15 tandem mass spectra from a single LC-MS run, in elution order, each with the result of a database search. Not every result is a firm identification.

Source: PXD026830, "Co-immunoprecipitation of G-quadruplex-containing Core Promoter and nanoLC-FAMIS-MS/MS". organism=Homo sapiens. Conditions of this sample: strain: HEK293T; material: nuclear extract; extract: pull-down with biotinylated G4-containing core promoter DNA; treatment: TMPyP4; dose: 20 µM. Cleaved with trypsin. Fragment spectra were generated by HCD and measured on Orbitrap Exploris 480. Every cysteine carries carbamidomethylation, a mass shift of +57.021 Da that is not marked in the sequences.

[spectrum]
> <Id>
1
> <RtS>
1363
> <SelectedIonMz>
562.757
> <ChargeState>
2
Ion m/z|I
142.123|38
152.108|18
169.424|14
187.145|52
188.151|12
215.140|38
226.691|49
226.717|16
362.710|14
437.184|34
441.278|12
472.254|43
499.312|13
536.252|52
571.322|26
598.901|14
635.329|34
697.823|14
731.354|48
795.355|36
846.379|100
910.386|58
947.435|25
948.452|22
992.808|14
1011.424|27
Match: LTDCVVM[Oxidation]RD, secure, 99%
Bonds covered: 6 of 8
Precursor neutral mass: 1123.499 Da
Ion assignments:
846.379  y7-CH4SO
910.386  y7
187.145  a2
536.252  y4
731.354  y6-CH4SO
472.254  y4-CH4SO
215.140  b2
795.355  y6
437.184  y3
635.329  y5
1011.424  y8
571.322  y5-CH4SO
947.435  y8-CH4SO

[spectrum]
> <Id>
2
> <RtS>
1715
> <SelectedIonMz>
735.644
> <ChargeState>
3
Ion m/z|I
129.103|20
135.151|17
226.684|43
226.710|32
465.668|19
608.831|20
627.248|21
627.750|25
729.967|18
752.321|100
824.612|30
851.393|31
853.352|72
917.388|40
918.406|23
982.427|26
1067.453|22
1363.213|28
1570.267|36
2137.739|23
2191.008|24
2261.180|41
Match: AGNEKEEGETADTVGCCSLR with a sodium ion in place of a proton (+21.982 Da) (unlocalised), uncertain, 40%; or none of these, uncertain, 60%
Precursor neutral mass: 2203.910 Da
Ion assignments:
752.321  y6
853.352  y15++
917.388  y16++
851.393  y7
627.750  b12++ M+1
1067.453  y9
627.248  b12++
729.967  precursor-NH3+++

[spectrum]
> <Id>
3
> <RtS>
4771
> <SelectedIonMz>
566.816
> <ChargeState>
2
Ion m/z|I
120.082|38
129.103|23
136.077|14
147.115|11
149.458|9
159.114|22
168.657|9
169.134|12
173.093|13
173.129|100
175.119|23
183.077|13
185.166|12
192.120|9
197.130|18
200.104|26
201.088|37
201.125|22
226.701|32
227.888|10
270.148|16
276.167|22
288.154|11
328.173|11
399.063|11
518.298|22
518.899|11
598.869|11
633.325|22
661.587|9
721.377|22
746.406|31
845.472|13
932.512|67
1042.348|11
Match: SISVLDIETR, secure, 99%
Bonds covered: 7 of 9
Precursor neutral mass: 1131.617 Da
Ion assignments:
173.129  a2
932.512  y8
746.406  y6
175.119  y1
276.167  y2
633.325  y5
201.125  b2
518.298  y4
270.148  b3-H2O
845.472  y7
288.154  b3

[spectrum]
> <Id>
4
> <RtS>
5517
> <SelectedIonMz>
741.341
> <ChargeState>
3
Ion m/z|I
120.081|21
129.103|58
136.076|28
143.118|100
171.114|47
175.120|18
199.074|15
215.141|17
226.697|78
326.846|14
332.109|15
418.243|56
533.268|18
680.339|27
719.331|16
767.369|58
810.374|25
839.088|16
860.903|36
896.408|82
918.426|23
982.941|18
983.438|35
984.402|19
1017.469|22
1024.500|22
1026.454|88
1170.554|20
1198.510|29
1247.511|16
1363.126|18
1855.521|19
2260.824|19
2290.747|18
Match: GLSEDTTEETLKESFDGSVR plus a sodium ion in place of a proton (+21.982 Da), site not determined, probable, 90%
Precursor neutral mass: 2221.001 Da
Ion assignments:
143.118  a2
1026.454  y18++
896.408  y8
767.369  y7
418.243  y4
171.114  b2
860.903  y15++
983.438  y17++ M+1
1198.510  b11
680.339  y6
810.374  y14++
918.426  y16++
1024.500  y9
120.081  Imm-F
982.941  y17++
175.120  y1
533.268  y5
215.141  TL internal
719.331  b13-H2O++
332.109  SED internal

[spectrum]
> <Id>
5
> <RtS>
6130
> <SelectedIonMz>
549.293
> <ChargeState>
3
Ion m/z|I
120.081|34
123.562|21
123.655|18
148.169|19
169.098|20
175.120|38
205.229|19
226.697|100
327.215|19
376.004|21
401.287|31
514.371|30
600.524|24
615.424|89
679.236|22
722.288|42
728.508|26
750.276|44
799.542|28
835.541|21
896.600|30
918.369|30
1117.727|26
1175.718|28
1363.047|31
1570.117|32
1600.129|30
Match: GNENANGAPAITLLIR with a sodium ion in place of a proton (+21.982 Da); the site is not settled, probable, 90%
Precursor neutral mass: 1644.857 Da
Ion assignments:
615.424  y5
750.276  b8
722.288  a8
175.120  y1
401.287  y3
918.369  b10
514.371  y4
896.600  y8
799.542  y7
728.508  y6
679.236  b7
169.098  AP internal

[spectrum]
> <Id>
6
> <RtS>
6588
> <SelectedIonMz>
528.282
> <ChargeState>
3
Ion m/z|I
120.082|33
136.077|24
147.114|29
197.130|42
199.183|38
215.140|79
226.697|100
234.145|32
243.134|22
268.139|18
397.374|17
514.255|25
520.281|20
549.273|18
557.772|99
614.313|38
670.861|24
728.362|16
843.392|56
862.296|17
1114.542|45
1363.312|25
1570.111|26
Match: ELLLSAIDSVNATSK with a sodium ion in place of a proton (+21.982 Da) (unlocalised), probable, 90%
Precursor neutral mass: 1581.824 Da
Ion assignments:
557.772  y11++
215.140  a2
843.392  y8
1114.542  y11
614.313  y12++
234.145  y2
147.114  y1
514.255  y10++
670.861  y13++
243.134  b2
520.281  y5

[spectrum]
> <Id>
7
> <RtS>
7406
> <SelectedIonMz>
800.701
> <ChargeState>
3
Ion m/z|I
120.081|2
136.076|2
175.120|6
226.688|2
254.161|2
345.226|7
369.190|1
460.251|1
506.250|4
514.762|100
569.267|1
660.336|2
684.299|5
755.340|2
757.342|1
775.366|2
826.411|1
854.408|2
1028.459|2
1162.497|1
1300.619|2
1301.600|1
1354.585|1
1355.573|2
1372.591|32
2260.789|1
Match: NPPGFAFVEFEDPRDAEDAVR, carrying a sodium ion in place of a proton (+21.982 Da) at an undetermined site, uncertain, 40%; or none of these, uncertain, 60%
Precursor neutral mass: 2399.081 Da
Ion assignments:
514.762  y9++
1372.591  b12
345.226  y3
175.120  y1
684.299  PRDAED internal
506.250  y9-NH3++
775.366  y7
660.336  y6
254.161  PR internal
120.081  Imm-F
1355.573  b12-NH3
569.267  PRDAE internal
369.190  DPR internal
1354.585  b12-H2O
460.251  y4

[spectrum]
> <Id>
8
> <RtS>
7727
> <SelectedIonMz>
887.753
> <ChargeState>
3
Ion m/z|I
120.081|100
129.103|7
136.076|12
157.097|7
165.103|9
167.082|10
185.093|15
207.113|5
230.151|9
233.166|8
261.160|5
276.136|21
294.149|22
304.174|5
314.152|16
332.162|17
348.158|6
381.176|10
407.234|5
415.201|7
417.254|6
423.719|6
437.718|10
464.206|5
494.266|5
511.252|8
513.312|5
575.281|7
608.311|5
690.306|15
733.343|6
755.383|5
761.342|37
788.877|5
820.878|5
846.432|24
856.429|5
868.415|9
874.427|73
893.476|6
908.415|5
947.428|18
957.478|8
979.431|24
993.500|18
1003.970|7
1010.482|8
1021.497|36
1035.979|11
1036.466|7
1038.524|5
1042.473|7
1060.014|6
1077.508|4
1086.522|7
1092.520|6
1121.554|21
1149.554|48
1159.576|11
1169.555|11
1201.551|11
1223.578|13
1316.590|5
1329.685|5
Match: unknown
Precursor neutral mass: 2660.237 Da

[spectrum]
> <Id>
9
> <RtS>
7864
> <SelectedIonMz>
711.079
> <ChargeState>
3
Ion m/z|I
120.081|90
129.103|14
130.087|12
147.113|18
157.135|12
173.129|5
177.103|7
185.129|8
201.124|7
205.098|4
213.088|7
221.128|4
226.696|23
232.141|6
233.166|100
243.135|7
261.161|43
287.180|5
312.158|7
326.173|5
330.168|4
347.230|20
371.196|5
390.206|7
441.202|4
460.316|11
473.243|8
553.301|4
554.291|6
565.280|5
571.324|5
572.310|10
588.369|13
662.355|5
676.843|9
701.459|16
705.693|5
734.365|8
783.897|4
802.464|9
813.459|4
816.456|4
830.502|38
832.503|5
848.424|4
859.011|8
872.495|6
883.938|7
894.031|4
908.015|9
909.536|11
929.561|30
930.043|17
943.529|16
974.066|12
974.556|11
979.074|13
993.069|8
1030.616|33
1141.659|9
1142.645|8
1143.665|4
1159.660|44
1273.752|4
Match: unassigned
Precursor neutral mass: 2130.215 Da

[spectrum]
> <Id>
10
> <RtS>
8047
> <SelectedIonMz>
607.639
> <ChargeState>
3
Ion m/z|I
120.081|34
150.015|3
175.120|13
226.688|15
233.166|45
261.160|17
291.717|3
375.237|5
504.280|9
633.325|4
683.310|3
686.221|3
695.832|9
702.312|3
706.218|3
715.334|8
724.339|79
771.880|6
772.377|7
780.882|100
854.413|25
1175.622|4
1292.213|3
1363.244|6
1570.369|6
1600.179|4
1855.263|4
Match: LFIGGLSFETTEESLR and a sodium ion in place of a proton (+21.982 Da), position not fixed by the fragments, probable, 90%
Precursor neutral mass: 1819.895 Da
Ion assignments:
780.882  y14++
724.339  y13++
233.166  a2
120.081  Imm-F
854.413  y15++
261.160  b2
175.120  y1
504.280  y4
695.832  y12++
715.334  y13-H2O++
772.377  y14-NH3++
771.880  y14-H2O++
375.237  y3
633.325  y5

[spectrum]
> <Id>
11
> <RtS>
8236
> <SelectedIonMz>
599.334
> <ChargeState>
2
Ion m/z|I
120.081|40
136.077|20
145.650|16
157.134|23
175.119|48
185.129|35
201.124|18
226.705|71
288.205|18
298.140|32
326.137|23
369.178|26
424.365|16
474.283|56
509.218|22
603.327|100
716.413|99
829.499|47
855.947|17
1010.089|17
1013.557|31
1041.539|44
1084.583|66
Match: LAS[Dehydrated]DLLEWIR, uncertain, 50%; or LASD[Dehydrated]LLEWIR, uncertain, 40%
These differ only in where the modification sits.
Precursor neutral mass: 1196.653 Da
Ion assignments (best match):
603.327  y4
716.413  y5
1084.583  y9
474.283  y3
175.119  y1
829.499  y6
185.129  b2
298.140  S[Dehydrated]DL internal
369.178  b4
157.134  a2
288.205  y2

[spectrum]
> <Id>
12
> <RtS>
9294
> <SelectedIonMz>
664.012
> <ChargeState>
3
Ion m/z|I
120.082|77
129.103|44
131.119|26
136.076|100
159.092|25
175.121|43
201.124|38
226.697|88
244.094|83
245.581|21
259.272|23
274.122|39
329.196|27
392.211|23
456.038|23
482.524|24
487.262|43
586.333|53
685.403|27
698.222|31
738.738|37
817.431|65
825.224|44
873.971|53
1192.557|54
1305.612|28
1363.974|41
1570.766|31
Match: DQLSVLENGVDIVVGTPGR and a sodium ion in place of a proton (+21.982 Da), position not fixed by the fragments, uncertain, 40%; or none of these, uncertain, 60%
Precursor neutral mass: 1989.014 Da
Ion assignments:
244.094  b2
817.431  y16++
1192.557  b11
873.971  y17++
586.333  y6
487.262  y5
175.121  y1
1305.612  b12
329.196  y3
685.403  y7

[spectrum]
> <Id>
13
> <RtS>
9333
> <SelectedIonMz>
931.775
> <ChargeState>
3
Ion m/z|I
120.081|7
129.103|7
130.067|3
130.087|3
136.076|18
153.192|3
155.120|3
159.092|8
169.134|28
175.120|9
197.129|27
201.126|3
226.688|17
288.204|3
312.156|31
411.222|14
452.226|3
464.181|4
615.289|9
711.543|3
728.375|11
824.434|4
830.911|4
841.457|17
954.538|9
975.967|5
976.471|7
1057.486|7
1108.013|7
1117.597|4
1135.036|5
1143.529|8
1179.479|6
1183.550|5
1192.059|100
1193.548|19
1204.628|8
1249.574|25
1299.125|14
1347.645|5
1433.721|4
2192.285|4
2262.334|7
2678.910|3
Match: VPVDPATYGQFYGGDSYIILYNYR and a sodium ion in place of a proton (+21.982 Da), position not fixed by the fragments, probable, 90%
Precursor neutral mass: 2792.303 Da
Ion assignments:
1192.059  y20++
312.156  PVD internal
169.134  a2
197.129  b2
1249.574  y21++
136.076  Imm-Y
841.457  y6
411.222  b4
728.375  y5
954.538  y7
175.120  y1
615.289  y4
1143.529  y19++
1204.628  y9
1108.013  y18++
1057.486  y17++
976.471  y16++ M+1
120.081  Imm-F
1183.550  y20-NH3++
1347.645  y23++
975.967  y16++
1117.597  y8
824.434  y6-NH3
452.226  y3

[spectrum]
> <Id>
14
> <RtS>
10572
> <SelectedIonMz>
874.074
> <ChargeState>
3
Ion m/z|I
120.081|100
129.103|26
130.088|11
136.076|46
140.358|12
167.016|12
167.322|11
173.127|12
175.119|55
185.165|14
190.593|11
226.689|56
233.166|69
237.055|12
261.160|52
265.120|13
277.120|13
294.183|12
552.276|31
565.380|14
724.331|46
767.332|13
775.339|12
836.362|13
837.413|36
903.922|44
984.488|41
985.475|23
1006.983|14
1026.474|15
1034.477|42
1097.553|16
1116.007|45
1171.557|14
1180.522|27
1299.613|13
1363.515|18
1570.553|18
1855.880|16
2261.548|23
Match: LFEYGGFPPESNYLFLGDYVDR with a sodium ion in place of a proton (+21.982 Da) (unlocalised), uncertain, 40%; or none of these, uncertain, 60%
Precursor neutral mass: 2619.200 Da
Ion assignments:
120.081  Imm-F
233.166  a2
175.119  y1
261.160  b2
724.331  y6
136.076  Imm-Y
1116.007  y19++
903.922  y15++
1034.477  y18++
984.488  y8
837.413  y7
552.276  y4
1180.522  y20++
1097.553  y9
277.120  FE internal

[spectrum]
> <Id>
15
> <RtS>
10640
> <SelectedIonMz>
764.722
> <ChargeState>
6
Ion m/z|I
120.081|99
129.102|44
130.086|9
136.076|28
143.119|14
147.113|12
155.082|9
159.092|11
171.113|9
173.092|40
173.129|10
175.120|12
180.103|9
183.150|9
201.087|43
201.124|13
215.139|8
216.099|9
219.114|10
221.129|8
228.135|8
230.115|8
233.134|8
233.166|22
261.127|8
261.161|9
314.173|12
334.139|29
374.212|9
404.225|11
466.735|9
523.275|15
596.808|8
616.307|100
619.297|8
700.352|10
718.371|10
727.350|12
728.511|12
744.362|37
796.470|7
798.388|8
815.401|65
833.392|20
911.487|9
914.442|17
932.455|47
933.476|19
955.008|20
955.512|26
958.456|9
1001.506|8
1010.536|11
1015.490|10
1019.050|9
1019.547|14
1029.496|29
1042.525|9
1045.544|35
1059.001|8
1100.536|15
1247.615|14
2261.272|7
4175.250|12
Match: AELFAQSCCALESWLESLQAQLHSDDYGKDLTSVNILLKK via the M+2 peak, uncertain, 55%; or none of these, uncertain, 45%
Precursor neutral mass: 4582.288 Da (M+2 peak)
Ion assignments:
120.081  Imm-F
129.102  y1-H2O
201.087  b2
173.092  a2
136.076  Imm-Y
955.512  y17++ M+1
955.008  y17++
314.173  b3
147.113  y1
728.511  y6
159.092  Imm-W
130.086  y1-NH3
911.487  y16++
796.470  y14++